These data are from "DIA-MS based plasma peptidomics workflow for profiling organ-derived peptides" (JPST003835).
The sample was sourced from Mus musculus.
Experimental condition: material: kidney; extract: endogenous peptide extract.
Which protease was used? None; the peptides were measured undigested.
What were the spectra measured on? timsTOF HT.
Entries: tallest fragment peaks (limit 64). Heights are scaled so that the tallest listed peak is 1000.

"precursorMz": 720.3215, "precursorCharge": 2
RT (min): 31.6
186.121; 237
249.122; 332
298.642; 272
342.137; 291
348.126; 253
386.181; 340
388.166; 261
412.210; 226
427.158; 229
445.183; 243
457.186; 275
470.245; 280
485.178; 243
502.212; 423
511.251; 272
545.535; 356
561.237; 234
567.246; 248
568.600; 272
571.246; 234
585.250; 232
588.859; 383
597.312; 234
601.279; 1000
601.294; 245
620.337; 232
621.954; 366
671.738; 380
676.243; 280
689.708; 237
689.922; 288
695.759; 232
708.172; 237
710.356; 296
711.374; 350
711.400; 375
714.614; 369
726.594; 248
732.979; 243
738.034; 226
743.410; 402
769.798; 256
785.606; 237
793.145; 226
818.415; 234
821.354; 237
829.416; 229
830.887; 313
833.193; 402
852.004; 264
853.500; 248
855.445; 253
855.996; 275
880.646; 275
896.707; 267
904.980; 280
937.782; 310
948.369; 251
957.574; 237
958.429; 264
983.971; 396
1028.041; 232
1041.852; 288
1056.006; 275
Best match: MNAANVGWNGSTFA
Probability: 90%
PTMs: none | Chemical formula: C62H90N18O20S | Calculated mass: 1438.6299 Da | Mass error: -1.0 ppm | Intensity explained: 13% | Cleavages seen: 4 of 13 | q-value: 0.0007 | Source protein: Macrophage migration inhibitory factor (Mif, P34884) | Location: 102-115 | Protein's organism: Mus musculus | Stretches of unproven order: M1-A4, G7-N9, G10-A14
Marked peaks: [(388.166, "b4"), (485.178, "b5-NH3"), (502.212, "b5"), (601.279, "b6"), (821.354, "y8-H2O"), (958.429, "b9")]